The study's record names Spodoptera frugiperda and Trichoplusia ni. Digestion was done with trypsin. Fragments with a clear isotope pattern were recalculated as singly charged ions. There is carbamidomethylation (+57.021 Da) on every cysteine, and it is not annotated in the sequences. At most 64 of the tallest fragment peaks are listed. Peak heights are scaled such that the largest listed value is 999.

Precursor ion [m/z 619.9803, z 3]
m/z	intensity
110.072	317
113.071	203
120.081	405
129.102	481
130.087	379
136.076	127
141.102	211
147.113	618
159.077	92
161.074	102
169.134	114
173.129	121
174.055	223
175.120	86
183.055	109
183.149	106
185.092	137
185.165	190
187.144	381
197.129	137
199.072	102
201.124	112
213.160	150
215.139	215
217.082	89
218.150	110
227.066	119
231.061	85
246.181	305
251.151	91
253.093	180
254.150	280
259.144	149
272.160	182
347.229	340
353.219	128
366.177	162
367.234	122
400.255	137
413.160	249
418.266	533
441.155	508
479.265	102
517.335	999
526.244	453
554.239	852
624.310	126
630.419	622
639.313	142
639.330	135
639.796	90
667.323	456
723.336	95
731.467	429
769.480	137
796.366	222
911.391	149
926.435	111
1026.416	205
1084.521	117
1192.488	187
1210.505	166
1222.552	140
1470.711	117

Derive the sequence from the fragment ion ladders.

Neutral precursor mass: 1856.919 Da, from m/z 619.9803 at charge 3+.

Reading the y ions from the C-terminus, with water plus a proton (19.018) as the start:
y1 147.113: +128.095 = K
y2 246.181: +99.068 = V
y3 347.229: +101.048 = T
y4 418.266: +71.037 = A
y5 517.335: +99.069 = V
y6 630.419: +113.084 = L/I
y7 731.467: +101.048 = T
How far from the last y ion to MH+? 1126.46 = an unresolved gap

b-ion series, N-terminus onward, starting at 1.007 (a proton):
b(n) 441.155: +440.148 = an unresolved gap
b(n) 554.239: +113.084 = L/I
b(n) 667.323: +113.084 = L/I
b(n) 796.366: +129.043 = E
b(n) 911.391: +115.025 = D
b(n) 1026.416: +115.025 = D

Between the cleavages of b 1026.416 and y 731.467, by the precursor mass: 101.05 = T

Putting the steps together: [gap 440.148]LLEDDTTLVATVK. This is not a full sequence. Any L could be I.

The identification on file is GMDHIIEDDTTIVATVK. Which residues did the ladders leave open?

GMDH accounts for the 440.148 gap (calc. 440.148).
Its calculated mass is 1856.919 Da, and the precursor gives 1856.919.

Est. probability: 99%
Labelled peaks:
517.335	y5
554.239	b5
630.419	y6
147.113	y1
418.266	y4
441.155	b4
129.102	y1-H2O
667.323	b6
526.244	a5
731.467	y7
187.144	int TI-CO
130.087	y1-NH3
347.229	y3
110.072	immonium H
246.181	y2
254.150	int VAT-H2O
413.160	a4
796.366	b7
215.139	int TI
1026.416	b9
185.165	int IV-CO
272.160	int VAT
253.093	int DH
1210.505	b11-H2O
366.177	int DHI
213.160	int IV
911.391	b8
400.255	y4-H2O
197.129	int TI-H2O
639.330	a6
201.124	y4-NH3(2+)
161.074	a2
479.265	int DHII
199.072	int DT-H2O
251.151	int HI
217.082	int DT
231.061	int DD